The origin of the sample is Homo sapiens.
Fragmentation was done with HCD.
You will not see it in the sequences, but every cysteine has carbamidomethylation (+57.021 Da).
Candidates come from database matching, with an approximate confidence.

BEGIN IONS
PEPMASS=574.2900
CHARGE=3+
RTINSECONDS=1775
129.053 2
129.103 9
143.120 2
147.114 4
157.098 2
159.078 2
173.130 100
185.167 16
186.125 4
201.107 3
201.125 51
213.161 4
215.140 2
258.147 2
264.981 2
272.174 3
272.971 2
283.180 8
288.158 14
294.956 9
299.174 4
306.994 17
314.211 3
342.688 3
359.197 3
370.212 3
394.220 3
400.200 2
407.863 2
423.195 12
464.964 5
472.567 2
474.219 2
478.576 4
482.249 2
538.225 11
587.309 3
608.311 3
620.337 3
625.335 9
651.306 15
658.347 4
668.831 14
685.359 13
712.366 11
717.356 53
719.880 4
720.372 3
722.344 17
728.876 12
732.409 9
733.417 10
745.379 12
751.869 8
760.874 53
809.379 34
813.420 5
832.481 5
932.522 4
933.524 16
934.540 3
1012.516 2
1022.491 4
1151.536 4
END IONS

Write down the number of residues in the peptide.
Residue count: 16.

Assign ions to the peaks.
* 147.11 = y1+ +K
* 423.20 = y3+ +M(ox)E
* 538.23 = y4+ +D
* 651.31 = y5+ +L
* 722.34 = y6+ +A
* 809.38 = y7+ +S
* 1022.49 = y9+ +NV
* 1151.54 = y10+ +E
* 668.83 = y12++ +GK
* 717.36 = y13++ +P
* 478.58 = y13+++
* 760.87 = y14++ +S
* 201.13 = b2+ +SL
* 288.16 = b3+ +S
* 813.42 = b8+
* 129.10 = y1-H2O+
* 258.15 = y2-H2O+
* 359.20 = y3-CH4SO+
* 587.31 = y5-CH4SO+
* 658.35 = y6-CH4SO+
* 745.38 = y7-CH4SO+
* 685.36 = y13-CH4SO++
* 728.88 = y14-CH4SO++
* 751.87 = y14-H2O++
* 173.13 = a2+
* 159.08 = int(SA)
* 186.13 = int(GK)
* 283.18 = int(PGK)
* 370.21 = int(SPGK)
* 625.34 = int(PGKENV)

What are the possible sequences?
SLSPGKENVSALDM(ox)EK [99%]